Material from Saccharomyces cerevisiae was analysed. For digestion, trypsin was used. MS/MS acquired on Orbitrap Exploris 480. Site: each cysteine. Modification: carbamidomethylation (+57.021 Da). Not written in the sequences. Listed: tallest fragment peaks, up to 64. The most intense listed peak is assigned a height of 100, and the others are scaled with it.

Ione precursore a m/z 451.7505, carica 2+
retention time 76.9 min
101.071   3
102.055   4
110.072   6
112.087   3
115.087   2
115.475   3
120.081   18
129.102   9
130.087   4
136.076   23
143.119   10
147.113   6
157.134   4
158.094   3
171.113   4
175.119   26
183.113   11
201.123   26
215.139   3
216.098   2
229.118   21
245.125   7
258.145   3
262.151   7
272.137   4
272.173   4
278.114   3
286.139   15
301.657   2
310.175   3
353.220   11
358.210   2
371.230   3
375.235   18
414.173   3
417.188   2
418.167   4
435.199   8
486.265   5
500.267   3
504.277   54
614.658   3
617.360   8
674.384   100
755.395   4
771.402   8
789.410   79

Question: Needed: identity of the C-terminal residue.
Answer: R = arginine.

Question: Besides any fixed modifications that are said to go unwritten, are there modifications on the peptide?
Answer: No, none.

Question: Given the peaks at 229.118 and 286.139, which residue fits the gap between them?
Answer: For a gap of 57.021, the match is glycine (G), with residue mass 57.021.

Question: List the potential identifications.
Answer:
  LDGLSLER - 99%

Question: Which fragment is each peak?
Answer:
y1 +R 175.12
y4 +SLE 504.28
y5 +L 617.36
y6 +G 674.38
y7 +D 789.41
b2 +LD 229.12
b3 +G 286.14
y1-NH3 158.09
y4-H2O 486.27
y7-H2O 771.40
a2 201.12
a3 258.15
internal-GL-CO 143.12
internal-GL 171.11
internal-GLSL 371.23
Imm-E 102.06
Imm-R-NH3 112.09